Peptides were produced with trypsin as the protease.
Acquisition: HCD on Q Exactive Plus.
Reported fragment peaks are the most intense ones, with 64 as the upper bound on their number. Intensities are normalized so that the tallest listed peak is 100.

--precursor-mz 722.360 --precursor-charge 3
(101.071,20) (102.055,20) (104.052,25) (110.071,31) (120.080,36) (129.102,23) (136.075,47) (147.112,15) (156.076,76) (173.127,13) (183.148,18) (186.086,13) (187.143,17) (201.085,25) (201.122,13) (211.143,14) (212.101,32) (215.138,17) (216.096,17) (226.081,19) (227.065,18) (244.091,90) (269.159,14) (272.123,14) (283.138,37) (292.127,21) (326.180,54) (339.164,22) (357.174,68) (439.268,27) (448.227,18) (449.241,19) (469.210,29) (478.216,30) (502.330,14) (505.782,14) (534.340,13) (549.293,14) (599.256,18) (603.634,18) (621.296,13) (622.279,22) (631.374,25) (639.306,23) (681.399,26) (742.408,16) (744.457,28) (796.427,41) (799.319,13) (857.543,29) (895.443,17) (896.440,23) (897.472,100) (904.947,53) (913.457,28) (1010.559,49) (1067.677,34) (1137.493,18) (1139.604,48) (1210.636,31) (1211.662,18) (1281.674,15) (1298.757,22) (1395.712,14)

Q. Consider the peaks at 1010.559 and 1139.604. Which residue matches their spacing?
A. The distance between the peaks is 129.045, which fits the residue mass of glutamate (E), 129.043.

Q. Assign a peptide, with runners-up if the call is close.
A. QDLPNAMNAAEITDK[+114.0429]LGLH
How sure: 99%
Runners-up: none

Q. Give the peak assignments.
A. y1 156.076; y2 269.159; y3 326.180; y4 439.268; y5 681.399; y6 796.427; y7 897.472; y7²⁺ 449.241; y8 1010.559; y8²⁺ 505.782; y9 1139.604; y10 1210.636; y11 1281.674; y12 1395.712; y16²⁺ 904.947; y16³⁺ 603.634; b2 244.091; b3 357.174; b6 639.306; y16-NH3²⁺ 896.440; b2-H2O 226.081; b2-NH3 227.065; b3-H2O 339.164; b6-H2O 621.296; b6-NH3 622.279; b11-H2O 1137.493; a1 101.071; a2 216.096; int(LP-CO) 183.148; int(NA) 186.086; int(IT-CO) 187.143; int(AE) 201.085; int(LP) 211.143; int(PN) 212.101; int(IT) 215.138; int(AAE) 272.123; int(PNA) 283.138; int(PNAMNA) 599.256; immonium E 102.055; immonium M 104.052; immonium H 110.071